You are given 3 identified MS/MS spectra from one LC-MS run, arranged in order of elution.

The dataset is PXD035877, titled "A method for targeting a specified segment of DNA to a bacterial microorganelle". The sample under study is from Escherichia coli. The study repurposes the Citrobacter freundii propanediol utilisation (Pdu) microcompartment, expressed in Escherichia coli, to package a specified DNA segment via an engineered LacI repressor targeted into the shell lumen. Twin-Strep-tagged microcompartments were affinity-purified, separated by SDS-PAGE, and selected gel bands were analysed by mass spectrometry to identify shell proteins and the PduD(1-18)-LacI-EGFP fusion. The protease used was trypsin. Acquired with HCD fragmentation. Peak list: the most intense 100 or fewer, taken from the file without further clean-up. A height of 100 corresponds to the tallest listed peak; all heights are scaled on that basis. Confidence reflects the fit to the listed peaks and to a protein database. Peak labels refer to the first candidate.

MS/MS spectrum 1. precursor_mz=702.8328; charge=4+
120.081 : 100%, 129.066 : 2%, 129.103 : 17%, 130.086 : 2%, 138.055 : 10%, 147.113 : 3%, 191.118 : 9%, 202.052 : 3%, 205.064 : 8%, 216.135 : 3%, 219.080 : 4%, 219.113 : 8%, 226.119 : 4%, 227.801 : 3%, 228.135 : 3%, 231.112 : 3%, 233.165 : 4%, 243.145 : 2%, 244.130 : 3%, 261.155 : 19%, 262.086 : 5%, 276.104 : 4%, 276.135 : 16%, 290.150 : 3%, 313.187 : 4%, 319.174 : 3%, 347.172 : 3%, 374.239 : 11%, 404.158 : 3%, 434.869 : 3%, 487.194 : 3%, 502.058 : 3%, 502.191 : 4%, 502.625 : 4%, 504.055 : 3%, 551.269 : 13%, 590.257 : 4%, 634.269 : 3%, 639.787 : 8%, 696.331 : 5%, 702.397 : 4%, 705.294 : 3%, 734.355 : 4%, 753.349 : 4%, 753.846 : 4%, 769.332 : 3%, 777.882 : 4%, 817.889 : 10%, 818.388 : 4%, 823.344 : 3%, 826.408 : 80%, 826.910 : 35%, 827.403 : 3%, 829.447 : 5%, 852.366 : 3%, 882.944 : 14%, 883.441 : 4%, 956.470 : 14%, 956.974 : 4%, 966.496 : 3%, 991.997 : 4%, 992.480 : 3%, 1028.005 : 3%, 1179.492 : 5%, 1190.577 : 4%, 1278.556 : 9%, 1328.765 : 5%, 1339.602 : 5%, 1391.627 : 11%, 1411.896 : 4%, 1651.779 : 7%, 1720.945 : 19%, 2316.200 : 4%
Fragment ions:
y1 +K	147.113
y2 +N	261.155
y3 +L	374.239
y7	829.447
y8 +H	966.496
y11 +DEE	1339.602
y12++ +K	734.355
y13++ +S	777.882
y14 +P	1651.779
y14++	826.408
y14+++	551.269
y15++ +I	882.944
y16++ +F	956.470
y17++ +A	991.997
b2 +GA	129.066
b3 +F	276.135
b4 +A	347.172
y1-H2O	129.103
y1-NH3	130.086
y2-H2O	243.145
y2-NH3	244.130
y14-NH3++	817.889
a4	319.174
int AF-CO	191.118
int M[Oxidation]G	205.064
int SK	216.135
int AM[Oxidation]	219.080
int AF	219.113
int QV	228.135
int M[Oxidation]GG	262.086
int AFA	290.150
int PSK	313.187
imm F	120.081
y14-NH3++ iso1	818.388
y14++ iso1	826.910
y15++ iso1	883.441
y16++ iso1	956.974
Interpretation: GAFAM[Oxidation]GGM[Oxidation]AAFIPSKDEEHNNQVLNK [99%]
Mods: oxidation on M5 and oxidation on M8; Cleavages seen: 15 of 25; From protein: Malate synthase A (aceB, P08997); Precursor neutral mass: 2807.302 Da

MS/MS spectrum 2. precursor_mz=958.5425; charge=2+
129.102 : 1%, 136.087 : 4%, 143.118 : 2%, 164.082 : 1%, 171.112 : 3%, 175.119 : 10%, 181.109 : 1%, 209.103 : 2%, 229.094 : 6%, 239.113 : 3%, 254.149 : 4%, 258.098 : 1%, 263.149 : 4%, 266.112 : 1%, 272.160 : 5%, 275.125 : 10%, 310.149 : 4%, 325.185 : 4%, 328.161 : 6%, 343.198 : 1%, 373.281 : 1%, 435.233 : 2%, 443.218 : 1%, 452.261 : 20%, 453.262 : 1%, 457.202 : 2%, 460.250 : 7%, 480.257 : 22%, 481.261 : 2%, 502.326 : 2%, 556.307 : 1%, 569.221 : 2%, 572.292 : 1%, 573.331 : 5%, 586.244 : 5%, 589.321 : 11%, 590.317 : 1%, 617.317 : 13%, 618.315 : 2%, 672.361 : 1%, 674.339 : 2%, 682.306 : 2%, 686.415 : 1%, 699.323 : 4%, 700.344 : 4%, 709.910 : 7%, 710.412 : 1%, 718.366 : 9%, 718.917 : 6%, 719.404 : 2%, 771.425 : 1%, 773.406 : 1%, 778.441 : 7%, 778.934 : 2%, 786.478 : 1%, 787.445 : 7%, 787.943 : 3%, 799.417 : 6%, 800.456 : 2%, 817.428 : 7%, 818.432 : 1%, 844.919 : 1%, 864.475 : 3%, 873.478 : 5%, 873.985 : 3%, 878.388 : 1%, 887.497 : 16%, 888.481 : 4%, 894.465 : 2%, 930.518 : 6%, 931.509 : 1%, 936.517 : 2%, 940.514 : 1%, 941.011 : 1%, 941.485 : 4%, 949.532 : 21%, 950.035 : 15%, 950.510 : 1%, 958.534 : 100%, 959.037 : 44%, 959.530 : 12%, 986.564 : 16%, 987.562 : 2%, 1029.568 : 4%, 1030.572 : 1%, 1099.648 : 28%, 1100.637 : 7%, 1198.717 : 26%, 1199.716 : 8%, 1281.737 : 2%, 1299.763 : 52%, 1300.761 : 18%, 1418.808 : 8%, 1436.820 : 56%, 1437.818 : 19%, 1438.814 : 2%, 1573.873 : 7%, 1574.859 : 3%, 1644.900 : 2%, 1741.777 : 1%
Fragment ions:
y1 +R	175.119
y4 +GVE	460.250
y5 +I	573.331
y6 +I	686.415
y7 +N	800.456
y8 +S	887.497
y9 +V	986.564
y10 +L	1099.648
y11 +V	1198.717
y12 +T	1299.763
y13 +H	1436.820
y13++	718.917
y14 +H	1573.873
y14++	787.445
y15 +A	1644.900
y16++ +T	873.478
b2 +AV	171.112
b3 +T	272.160
b4 +A	343.198
b5 +H	480.257
b6 +H	617.317
b7 +T	718.366
b8 +V	817.428
b9 +L	930.518
b10 +V	1029.568
b13++ +SNI	672.361
y4-NH3	443.218
y5-NH3	556.307
y12-H2O	1281.737
y13-H2O	1418.808
y13-H2O++	709.910
y14-H2O++	778.441
y16-H2O++	864.475
b3-H2O	254.149
b4-H2O	325.185
b7-H2O	700.344
b8-H2O	799.417
a2	143.118
a5	452.261
a6	589.321
parent-H2O++	949.532
parent++	958.534
int AH-CO	181.109
int AH	209.103
int HT	239.113
int HH	275.125
int TAH	310.149
a5 iso1	453.262
b5 iso1	481.261
b6 iso1	618.315
y13-H2O++ iso1	710.412
y14++ iso1	787.943
b8 iso1	818.432
y16++ iso1	873.985
parent-H2O++ iso1	950.035
parent++ iso1	959.037
y9 iso1	987.562
b10 iso1	1030.572
y11 iso1	1199.716
y12 iso1	1300.761
y13 iso1	1437.818
y13 iso2	1438.814
Interpretation: AVTAHHTVLVSNIIGVER [99%]
Mods: none; Cleavages seen: 14 of 17; From protein: Biosynthetic arginine decarboxylase (speA, Q8XCX9); Precursor neutral mass: 1915.070 Da

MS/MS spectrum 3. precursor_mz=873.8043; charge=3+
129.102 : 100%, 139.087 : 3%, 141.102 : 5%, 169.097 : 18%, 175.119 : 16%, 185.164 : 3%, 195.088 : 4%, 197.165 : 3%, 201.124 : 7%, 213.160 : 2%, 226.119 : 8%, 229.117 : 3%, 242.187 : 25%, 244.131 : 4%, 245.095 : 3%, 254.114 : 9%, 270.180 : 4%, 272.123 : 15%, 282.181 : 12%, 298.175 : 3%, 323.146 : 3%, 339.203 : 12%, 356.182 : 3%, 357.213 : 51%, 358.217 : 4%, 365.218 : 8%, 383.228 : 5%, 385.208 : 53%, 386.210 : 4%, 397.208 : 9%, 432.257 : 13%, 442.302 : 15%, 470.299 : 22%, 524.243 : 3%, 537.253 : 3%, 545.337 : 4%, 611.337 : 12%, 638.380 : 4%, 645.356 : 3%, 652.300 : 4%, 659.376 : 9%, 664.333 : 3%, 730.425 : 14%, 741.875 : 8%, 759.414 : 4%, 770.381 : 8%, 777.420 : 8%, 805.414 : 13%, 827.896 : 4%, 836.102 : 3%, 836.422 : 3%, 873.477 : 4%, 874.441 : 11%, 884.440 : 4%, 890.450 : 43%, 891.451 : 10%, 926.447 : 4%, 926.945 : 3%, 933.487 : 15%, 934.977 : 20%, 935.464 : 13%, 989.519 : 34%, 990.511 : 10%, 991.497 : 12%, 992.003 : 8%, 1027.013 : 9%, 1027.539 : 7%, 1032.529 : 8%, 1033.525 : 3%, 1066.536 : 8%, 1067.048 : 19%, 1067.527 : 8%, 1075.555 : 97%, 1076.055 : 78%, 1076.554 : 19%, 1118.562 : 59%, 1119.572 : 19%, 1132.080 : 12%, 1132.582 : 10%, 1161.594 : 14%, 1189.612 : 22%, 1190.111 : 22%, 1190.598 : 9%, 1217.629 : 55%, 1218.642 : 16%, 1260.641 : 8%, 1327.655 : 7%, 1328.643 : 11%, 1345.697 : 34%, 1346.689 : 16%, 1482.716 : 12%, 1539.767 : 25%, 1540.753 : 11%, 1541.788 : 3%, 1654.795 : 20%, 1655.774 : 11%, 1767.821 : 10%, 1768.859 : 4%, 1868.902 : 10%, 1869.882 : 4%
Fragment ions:
y1 +R	175.119
y4 +GTV	432.257
y5 +I	545.337
y6 +N	659.376
y7 +A	730.425
y8 +C[Carbamidomethyl]	890.450
y9 +V	989.519
y10 +E	1118.562
y11 +V	1217.629
y12 +Q	1345.697
y13++ +H	741.875
y14 +G	1539.767
y14++	770.381
y15 +D	1654.795
y15++	827.896
y16++ +L	884.440
y17 +T	1868.902
y17++	934.977
y18++ +I	991.497
y19++ +A	1027.013
y20++ +P	1075.555
y21++ +L	1132.080
y22++ +D	1189.612
y23+++ +K	836.102
b2 +LK	242.187
b3 +D	357.213
b4 +L	470.299
b6 +PA	638.380
y12-H2O	1327.655
y12-NH3	1328.643
y12-H2O++	664.333
y17-NH3++	926.447
y20-H2O++	1066.536
y20-NH3++	1067.048
b3-H2O	339.203
a4	442.302
int PA-CO	141.102
int PA	169.097
int GH	195.088
int TV	201.124
int DL	229.117
int KD	244.131
int LPA	282.181
int GHQ	323.146
int PAIT	383.228
int DLPA	397.208
int PAITLD	611.337
b3 iso1	358.217
y8 iso1	891.451
y17-NH3++ iso1	926.945
y18++ iso1	992.003
y20++ iso1	1076.055
y20++ iso2	1076.554
y10 iso1	1119.572
y21++ iso1	1132.582
y22++ iso1	1190.111
y11 iso1	1218.642
y12 iso1	1346.689
Interpretation: LKDLPAITLDGHQVEVC[Carbamidomethyl]ANIGTVR [99%]
Mods: carbamidomethylation on C17; Cleavages seen: 21 of 23; From protein: Phosphoenolpyruvate-protein phosphotransferase (ptsI, P08839); Precursor neutral mass: 2618.391 Da